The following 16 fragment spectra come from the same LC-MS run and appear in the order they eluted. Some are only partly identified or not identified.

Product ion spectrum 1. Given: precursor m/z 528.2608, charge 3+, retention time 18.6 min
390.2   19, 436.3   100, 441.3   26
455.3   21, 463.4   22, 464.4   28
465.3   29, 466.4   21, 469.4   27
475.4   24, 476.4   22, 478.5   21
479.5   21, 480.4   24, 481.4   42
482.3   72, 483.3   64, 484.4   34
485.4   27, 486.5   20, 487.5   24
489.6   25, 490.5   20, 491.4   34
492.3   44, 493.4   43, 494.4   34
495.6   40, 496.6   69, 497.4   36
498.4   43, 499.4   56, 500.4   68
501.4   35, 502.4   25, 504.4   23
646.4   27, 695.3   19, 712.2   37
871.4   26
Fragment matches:
- 390.2: y(3)
- 646.4: y(5)
- 871.4: y(7)
- 436.3: y(7)^2
- 500.4: y(8)^2
- 712.2: b(6)
- 469.4: b(8)^2
Sequence: QAQQQQPQQQSQR
Reliability: 0.90
Alternatives: none close
Matched intensity: 22% | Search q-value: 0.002 | Organism: Trypanosoma cruzi

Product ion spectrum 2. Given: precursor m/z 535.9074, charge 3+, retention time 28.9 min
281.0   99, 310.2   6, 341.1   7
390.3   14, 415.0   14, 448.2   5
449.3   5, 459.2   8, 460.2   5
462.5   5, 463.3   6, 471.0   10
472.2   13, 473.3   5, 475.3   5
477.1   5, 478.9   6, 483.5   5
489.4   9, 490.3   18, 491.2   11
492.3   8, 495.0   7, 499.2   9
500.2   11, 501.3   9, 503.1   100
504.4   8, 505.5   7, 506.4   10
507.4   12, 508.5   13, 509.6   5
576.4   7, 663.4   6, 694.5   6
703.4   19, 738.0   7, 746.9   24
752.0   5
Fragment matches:
- 390.3: y(4)
- 576.4: y(5)
- 663.4: y(6)
- 703.4: y(13)^2
- 746.9: y(14)^2
- 472.2: b(9)^2
Sequence: LSGM[Oxidation]NHSAESWGTGR
Reliability: 0.90
Alternatives: none close
Matched intensity: 15% | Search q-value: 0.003 | Organism: Trypanosoma cruzi

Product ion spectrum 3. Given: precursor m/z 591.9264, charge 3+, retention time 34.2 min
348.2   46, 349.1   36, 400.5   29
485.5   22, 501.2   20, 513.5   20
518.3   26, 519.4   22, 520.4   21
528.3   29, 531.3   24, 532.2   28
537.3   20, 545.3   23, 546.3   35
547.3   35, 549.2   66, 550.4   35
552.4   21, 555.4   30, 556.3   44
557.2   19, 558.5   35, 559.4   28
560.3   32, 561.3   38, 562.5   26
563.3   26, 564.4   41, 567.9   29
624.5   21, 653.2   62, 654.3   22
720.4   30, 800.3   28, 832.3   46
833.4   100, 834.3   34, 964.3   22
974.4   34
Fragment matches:
- 653.2: y(5)
- 800.3: y(6)
- 974.4: b(13)
- 561.3: b(14)^2
- 720.4: b(17)^2
- 552.4: b(14)-H2O^2
- 654.3: y(5) 13C
Sequence: IGGGGTSTSGAGAFGNM[Oxidation]C[Carbamidomethyl]R
Reliability: 0.60
Alternatives: none close

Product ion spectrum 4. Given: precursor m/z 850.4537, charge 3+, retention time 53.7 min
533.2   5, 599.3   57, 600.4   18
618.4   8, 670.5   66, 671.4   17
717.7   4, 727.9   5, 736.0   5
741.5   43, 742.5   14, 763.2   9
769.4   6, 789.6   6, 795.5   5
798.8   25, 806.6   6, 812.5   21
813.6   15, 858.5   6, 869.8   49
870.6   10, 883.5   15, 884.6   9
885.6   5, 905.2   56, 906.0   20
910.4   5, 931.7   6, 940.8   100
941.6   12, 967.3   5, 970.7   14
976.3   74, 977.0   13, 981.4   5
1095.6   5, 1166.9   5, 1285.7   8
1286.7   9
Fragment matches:
- 599.3: y(7)
- 670.5: y(8)
- 741.5: y(9)
- 812.5: y(10)
- 883.5: y(11)
- 618.4: b(7)
- 1285.7: b(16)
- 763.2: b(19)^2
- 798.8: b(20)^2
- 869.8: b(22)^2
- 905.2: b(23)^2
- 940.8: b(24)^2
- 976.3: b(25)^2
- 1095.6: b(28)^2
- 1166.9: b(30)^2
- 795.5: y(10)-NH3
- 789.6: b(20)-H2O^2
- 931.7: b(24)-H2O^2
- 671.4: y(8) 13C
- 742.5: y(9) 13C
- 884.6: y(11) 13C
Sequence: VSFGGVAPAAGGATAAPAAAAAAAAPAAAAAK
Reliability: 0.85
Alternatives: none close
Matched intensity: 78% | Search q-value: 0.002 | Organism: Trypanosoma cruzi

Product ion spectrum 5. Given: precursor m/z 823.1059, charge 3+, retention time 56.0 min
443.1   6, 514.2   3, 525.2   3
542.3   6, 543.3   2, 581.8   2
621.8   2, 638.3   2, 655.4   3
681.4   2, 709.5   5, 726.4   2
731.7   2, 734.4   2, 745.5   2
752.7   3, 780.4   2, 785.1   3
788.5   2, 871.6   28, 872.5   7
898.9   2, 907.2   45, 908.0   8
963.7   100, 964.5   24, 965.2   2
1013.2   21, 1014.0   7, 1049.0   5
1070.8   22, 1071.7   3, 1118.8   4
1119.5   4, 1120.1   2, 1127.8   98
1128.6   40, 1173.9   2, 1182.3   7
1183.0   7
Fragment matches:
- 681.4: y(12)^2
- 871.6: y(16)^2
- 907.2: y(17)^2
- 963.7: y(18)^2
- 1013.2: y(19)^2
- 1070.8: y(20)^2
- 1127.8: y(21)^2
- 443.1: b(4)
- 542.3: b(5)
- 655.4: b(6)
- 726.4: b(7)
- 709.5: b(7)-NH3
- 543.3: b(5) 13C
Sequence: NVNDVLAPALVGKDELQQSTLDK
Reliability: 0.90
Alternatives: none close
Matched intensity: 69% | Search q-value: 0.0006 | Organism: Trypanosoma cruzi

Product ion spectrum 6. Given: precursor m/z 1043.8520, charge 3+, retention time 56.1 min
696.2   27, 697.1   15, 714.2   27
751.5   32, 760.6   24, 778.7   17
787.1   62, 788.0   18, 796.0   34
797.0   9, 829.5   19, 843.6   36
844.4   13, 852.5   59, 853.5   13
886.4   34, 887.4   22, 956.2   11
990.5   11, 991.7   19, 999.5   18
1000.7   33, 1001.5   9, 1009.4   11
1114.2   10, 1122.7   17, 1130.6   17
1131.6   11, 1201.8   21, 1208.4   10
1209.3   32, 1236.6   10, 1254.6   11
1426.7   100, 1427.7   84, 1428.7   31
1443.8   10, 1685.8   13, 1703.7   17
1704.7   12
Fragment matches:
- 829.5: y(8)
- 886.4: y(9)
- 999.5: y(10)
- 1130.6: y(11)
- 1201.8: y(12)
- 1426.7: y(14)
- 1208.4: y(23)^2
- 1443.8: y(27)^2
- 714.2: b(6)
- 1254.6: b(11)
- 760.6: b(13)^2
- 796.0: b(14)^2
- 1703.7: b(15)
- 852.5: b(15)^2
- 1000.7: b(18)^2
- 1122.7: b(20)^2
- 1009.4: b(9)-H2O
- 1236.6: b(11)-H2O
- 843.6: b(15)-H2O^2
- 696.2: b(6)-H2O or b(12)^2
- 887.4: y(9) 13C
- 1131.6: y(11) 13C
- 1427.7: y(14) 13C
- 1704.7: b(15) 13C
Sequence: ENGFEHPSEVQHQALPQAMLGADILAQAK
Reliability: 0.90
Alternatives: none close
Matched intensity: 68% | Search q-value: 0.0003 | Organism: Trypanosoma cruzi

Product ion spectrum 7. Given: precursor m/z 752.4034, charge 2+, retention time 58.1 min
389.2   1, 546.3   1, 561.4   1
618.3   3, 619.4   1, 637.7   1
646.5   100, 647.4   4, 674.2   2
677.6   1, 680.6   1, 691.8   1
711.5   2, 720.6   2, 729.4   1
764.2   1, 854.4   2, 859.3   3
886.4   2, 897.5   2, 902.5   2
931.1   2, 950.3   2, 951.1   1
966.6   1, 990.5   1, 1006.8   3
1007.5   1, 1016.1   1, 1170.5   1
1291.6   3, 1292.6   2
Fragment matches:
- 389.2: y(3)
- 618.3: y(6)
- 859.3: y(8)
- 1291.6: y(12)
- 646.5: y(12)^2
- 886.4: b(8)
- 619.4: y(6) 13C
- 1292.6: y(12) 13C
Sequence: VIPGFMIQGGDITR
Reliability: 0.90
Alternatives: none close
Matched intensity: 75% | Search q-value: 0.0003 | Organism: Trypanosoma cruzi

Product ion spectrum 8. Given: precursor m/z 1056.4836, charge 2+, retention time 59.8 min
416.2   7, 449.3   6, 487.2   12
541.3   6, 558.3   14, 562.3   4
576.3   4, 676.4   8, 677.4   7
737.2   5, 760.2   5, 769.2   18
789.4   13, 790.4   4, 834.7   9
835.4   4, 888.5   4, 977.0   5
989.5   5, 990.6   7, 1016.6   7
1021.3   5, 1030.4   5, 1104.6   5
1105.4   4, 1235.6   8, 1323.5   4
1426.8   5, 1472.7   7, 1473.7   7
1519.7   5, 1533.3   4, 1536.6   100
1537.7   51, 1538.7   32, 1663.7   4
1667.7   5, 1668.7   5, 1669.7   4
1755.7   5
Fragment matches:
- 449.3: y(4)
- 562.3: y(5)
- 676.4: y(6)
- 789.4: y(7)
- 888.5: y(8)
- 989.5: y(9)
- 1104.6: y(10)
- 1235.6: y(11)
- 1536.6: y(14)
- 769.2: y(14)^2
- 1667.7: y(15)
- 834.7: y(15)^2
- 576.3: b(7)
- 1323.5: b(14)
- 1663.7: b(17)
- 1519.7: y(14)-NH3
- 558.3: b(7)-H2O
- 790.4: y(7) 13C
- 1537.7: y(14) 13C
- 1668.7: y(15) 13C
Sequence: SGAAASMPGM[Oxidation]MDTVLNLGMNK
Reliability: 0.95
Alternatives: SGAAASMPGMM[Oxidation]DTVLNLGMNK, 0.05
Matched intensity: 66% | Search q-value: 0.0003 | Organism: Trypanosoma cruzi

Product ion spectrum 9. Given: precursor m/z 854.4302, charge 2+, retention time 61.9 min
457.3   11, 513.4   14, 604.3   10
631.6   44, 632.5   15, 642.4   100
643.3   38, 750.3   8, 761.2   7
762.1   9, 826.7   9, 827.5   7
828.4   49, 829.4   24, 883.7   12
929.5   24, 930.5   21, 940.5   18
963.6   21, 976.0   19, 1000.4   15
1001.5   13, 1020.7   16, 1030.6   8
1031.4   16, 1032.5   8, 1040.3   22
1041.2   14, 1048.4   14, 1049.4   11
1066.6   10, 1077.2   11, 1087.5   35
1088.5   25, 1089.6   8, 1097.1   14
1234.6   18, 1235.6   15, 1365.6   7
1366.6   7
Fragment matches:
- 642.4: y(5)
- 828.4: y(6)
- 929.5: y(7)
- 1000.4: y(8)
- 1087.5: y(9)
- 1234.6: y(10)
- 1365.6: y(11)
- 1066.6: b(9)
- 457.3: b(4)-NH3
- 604.3: b(5)-NH3
- 761.2: b(7)-H2O
- 1048.4: b(9)-H2O
- 643.3: y(5) 13C
- 829.4: y(6) 13C
- 1088.5: y(9) 13C
- 1235.6: y(10) 13C
Sequence: QTLMFSATWPQEIR
Reliability: 0.99
Alternatives: none close
Matched intensity: 54% | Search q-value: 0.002 | Organism: Trypanosoma cruzi

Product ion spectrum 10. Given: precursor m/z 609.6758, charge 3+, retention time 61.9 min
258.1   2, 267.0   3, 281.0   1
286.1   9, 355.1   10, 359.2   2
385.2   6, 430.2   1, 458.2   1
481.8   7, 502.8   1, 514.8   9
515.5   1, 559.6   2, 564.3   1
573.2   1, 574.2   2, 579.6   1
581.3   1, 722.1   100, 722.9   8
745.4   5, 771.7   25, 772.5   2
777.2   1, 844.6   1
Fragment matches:
- 722.1: y(13)^2
- 481.8: y(13)^3
- 771.7: y(14)^2
- 514.8: y(14)^3
- 286.1: b(3)
- 385.2: b(4)
- 258.1: a(3)
Sequence: DGIVPDLIINPHAIPSR
Reliability: 0.90
Alternatives: none close
Matched intensity: 77% | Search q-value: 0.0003 | Organism: Trypanosoma cruzi

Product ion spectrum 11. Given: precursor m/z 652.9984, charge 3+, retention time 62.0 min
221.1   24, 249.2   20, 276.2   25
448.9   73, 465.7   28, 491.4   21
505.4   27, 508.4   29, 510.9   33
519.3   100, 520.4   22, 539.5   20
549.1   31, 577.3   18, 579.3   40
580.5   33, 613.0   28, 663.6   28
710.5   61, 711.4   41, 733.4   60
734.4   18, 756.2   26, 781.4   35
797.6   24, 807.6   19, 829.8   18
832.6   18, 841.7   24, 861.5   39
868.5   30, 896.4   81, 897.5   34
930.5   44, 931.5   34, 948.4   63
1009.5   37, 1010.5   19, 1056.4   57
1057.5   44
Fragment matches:
- 276.2: y(2)
- 519.3: y(4)
- 733.4: y(6)
- 861.5: y(7)
- 948.4: y(8)
- 896.4: b(8)
- 448.9: b(8)^2
- 1009.5: b(9)
- 505.4: b(9)^2
- 549.1: b(10)^2
- 613.0: b(11)^2
- 663.6: b(12)^2
- 841.7: b(15)^2
- 832.6: b(15)-H2O^2
- 520.4: y(4) 13C
- 734.4: y(6) 13C
- 897.5: b(8) 13C
- 1010.5: b(9) 13C
Sequence: SIHDALC[Carbamidomethyl]VISQTINETR
Reliability: 0.99
Alternatives: none close
Matched intensity: 51% | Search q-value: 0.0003 | Organism: Trypanosoma cruzi

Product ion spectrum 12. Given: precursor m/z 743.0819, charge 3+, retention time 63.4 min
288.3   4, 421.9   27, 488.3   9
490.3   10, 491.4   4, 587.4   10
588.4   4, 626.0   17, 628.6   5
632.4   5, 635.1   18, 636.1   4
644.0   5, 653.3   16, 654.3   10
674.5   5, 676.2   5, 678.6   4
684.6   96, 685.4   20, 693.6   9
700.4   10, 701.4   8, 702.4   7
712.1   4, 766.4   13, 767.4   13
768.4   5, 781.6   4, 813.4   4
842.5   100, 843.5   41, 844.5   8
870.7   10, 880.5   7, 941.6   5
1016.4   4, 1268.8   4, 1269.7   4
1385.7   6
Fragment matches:
- 490.3: y(4)
- 632.4: y(6)
- 842.5: y(8)
- 421.9: y(8)^2
- 941.6: y(9)
- 870.7: y(17)^2
- 488.3: b(5)
- 587.4: b(6)
- 674.5: b(7)
- 644.0: b(13)^2
- 1385.7: b(14)
- 693.6: b(14)^2
- 1268.8: b(13)-H2O
- 1269.7: b(13)-NH3
- 635.1: b(13)-H2O^2
- 684.6: b(14)-H2O^2
- 491.4: y(4) 13C
- 588.4: b(6) 13C
- 843.5: y(8) 13C
Sequence: AFIGVVSNPVNSTVPIAAETLK
Reliability: 0.90
Alternatives: none close
Matched intensity: 68% | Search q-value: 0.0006 | Organism: Trypanosoma cruzi

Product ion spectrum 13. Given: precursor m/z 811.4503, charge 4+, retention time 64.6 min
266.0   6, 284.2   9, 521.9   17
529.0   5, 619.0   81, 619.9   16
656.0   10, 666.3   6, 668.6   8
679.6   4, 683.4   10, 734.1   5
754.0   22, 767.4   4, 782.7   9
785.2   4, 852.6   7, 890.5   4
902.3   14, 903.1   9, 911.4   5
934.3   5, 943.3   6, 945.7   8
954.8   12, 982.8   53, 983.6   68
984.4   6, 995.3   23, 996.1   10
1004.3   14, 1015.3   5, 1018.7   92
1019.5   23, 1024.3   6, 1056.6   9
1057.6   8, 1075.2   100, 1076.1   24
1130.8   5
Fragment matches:
- 521.9: y(10)^2
- 619.0: y(12)^2
- 668.6: y(13)^2
- 983.6: y(20)^2
- 683.4: b(7)
- 782.7: b(16)^2
- 954.8: b(20)^2
- 1004.3: b(21)^2
- 666.3: b(7)-NH3
- 852.6: b(18)-H2O^2
- 902.3: b(19)-H2O^2
- 995.3: b(21)-H2O^2
Sequence: VGSLNIVPTPLVSTNAASVSVPPPPPPPPPSTR
Reliability: 0.60
Alternatives: none close

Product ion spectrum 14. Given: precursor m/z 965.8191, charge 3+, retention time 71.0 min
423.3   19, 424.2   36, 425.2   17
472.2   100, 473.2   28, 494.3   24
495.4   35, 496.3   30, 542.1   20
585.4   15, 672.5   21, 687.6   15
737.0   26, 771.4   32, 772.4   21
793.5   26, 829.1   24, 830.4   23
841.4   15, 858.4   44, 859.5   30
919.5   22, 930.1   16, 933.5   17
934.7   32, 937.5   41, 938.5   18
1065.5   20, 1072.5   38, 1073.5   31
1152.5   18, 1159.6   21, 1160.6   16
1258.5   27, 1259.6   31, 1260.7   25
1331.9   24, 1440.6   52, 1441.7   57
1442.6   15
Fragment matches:
- 937.5: y(9)
- 1065.5: y(10)
- 1152.5: y(11)
- 687.6: b(14)^2
- 737.0: b(15)^2
- 793.5: b(16)^2
- 829.1: b(17)^2
- 1331.9: b(27)^2
- 919.5: y(9)-H2O
- 930.1: y(19)-H2O^2
- 1072.5: b(11)-H2O or b(22)^2
- 938.5: y(9) 13C
Sequence: NMITGTSQADAAVLVIASSQGEFEAGISK
Reliability: 0.60
Alternatives: none close

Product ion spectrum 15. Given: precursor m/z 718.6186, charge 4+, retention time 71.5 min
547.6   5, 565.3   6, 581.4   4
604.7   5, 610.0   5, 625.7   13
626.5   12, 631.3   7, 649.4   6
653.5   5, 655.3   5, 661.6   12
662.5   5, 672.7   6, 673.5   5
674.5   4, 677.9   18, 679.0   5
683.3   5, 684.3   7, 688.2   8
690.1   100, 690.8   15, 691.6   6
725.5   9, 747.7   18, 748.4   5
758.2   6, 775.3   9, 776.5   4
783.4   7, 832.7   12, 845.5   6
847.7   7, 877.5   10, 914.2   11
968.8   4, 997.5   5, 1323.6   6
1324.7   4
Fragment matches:
- 997.5: y(9)
- 625.7: y(12)^2
- 661.6: y(13)^2
- 690.1: y(14)^2
- 725.5: y(15)^2
- 775.3: y(16)^2
- 832.7: y(17)^2
- 914.2: y(18)^2
- 877.5: y(26)^3
- 631.3: b(6)
- 845.5: b(8)
- 1323.6: b(12)
- 747.7: b(14)^2
- 1324.7: b(12) 13C
Sequence: ELPFGSTLSLYDVAGAPGVAADLSHIDR
Reliability: 0.90
Alternatives: none close
Matched intensity: 56% | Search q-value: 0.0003

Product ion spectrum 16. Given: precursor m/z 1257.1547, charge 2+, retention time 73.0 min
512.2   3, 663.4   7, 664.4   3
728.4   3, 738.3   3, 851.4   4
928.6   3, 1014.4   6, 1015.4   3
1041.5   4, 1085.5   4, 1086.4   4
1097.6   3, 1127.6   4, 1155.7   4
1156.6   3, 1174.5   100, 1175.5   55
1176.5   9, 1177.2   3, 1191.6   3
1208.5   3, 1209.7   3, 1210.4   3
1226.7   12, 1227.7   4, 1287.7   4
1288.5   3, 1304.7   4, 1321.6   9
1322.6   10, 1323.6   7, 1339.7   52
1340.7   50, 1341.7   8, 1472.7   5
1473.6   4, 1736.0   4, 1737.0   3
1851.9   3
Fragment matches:
- 663.4: y(6)
- 1174.5: y(11)
- 1287.7: y(12)
- 1472.7: y(14)
- 728.4: b(6)
- 928.6: b(8)
- 1041.5: b(9)
- 1155.7: b(10)
- 1226.7: b(11)
- 1339.7: b(12)
- 1736.0: b(16)
- 1191.6: y(22)-H2O^2
- 1209.7: b(11)-NH3
- 1321.6: b(12)-H2O
- 1322.6: b(12)-NH3
- 1127.6: a(10)
- 664.4: y(6) 13C
- 1175.5: y(11) 13C
- 1227.7: b(11) 13C
- 1288.5: y(12) 13C
- 1323.6: b(12)-NH3 13C
- 1340.7: b(12) 13C
- 1473.6: y(14) 13C
- 1737.0: b(16) 13C
Sequence: IEKELDTVINAIPGEIDPELYAA
Reliability: 0.90
Alternatives: none close
Matched intensity: 85% | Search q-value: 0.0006 | Organism: Trypanosoma cruzi

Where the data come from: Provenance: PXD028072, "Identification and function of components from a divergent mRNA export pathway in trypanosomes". The sample was taken from Trypanosoma cruzi Dm28c. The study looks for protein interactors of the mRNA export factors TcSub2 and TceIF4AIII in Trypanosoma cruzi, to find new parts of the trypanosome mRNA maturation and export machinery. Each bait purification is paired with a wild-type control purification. Proteins were digested with trypsin. The data come from LTQ Orbitrap XL ETD. The fragment scans are low resolution (about ±0.5 m/z).